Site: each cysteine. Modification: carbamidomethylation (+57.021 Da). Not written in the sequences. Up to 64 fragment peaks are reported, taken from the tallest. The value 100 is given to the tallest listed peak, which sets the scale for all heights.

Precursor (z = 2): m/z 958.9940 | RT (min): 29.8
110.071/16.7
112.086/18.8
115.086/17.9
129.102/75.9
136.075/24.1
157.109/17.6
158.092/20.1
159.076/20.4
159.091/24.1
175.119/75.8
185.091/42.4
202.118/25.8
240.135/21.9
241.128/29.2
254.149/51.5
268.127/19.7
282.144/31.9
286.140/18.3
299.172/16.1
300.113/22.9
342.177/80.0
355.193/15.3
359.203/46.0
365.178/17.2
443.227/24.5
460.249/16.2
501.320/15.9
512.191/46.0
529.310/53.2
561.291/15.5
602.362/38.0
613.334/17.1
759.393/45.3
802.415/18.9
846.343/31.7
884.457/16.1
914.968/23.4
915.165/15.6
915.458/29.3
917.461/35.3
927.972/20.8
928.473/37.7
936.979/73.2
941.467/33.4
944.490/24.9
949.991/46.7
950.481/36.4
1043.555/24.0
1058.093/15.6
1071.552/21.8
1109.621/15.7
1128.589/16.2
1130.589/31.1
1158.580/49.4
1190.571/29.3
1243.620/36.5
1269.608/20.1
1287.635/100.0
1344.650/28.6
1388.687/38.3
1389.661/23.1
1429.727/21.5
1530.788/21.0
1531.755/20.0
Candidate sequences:
* ASLTRTPSWASPTTTPSR (prob. 0.99)
Mods: none; Formula: C82H133N25O28; Theoretical neutral mass: 1915.9752 Da; Intensity explained: 55%; Bond coverage: 11 of 17; Precursor neutral mass: 1915.973 Da; Residues the ladder does not order: A1-S2, L3-R5, S8-W9, P12-T13, P16-S17
Identified fragments: 175.119 is y1, 359.203 is y3, 460.249 is y4, 561.291 is y5, 759.393 is y7, 917.461 is y9, 1190.571 is y11, 1287.635 is y12, 1388.687 is y13, 159.076 is b2, 529.310 is b5, 1071.552 is b10, 1158.580 is b11, 157.109 is y1-18, 158.092 is y1-17, 342.177 is y3-17, 443.227 is y4-17, 1269.608 is y12-18, 914.968 is y17-17^2, 254.149 is b3-18, 355.193 is b4-18, 613.334 is b6-17, 1043.555 is a10, 1130.589 is a11, 949.991 is p-18^2, 950.481 is p-17^2, 185.091 is int PS, 268.127 is int TPS-18, 286.140 is int TPS, 112.086 is imm R-17, 159.091 is imm W

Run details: Sample details: run type: standard. Peptides were fragmented with HCD. Material: synthetic peptides.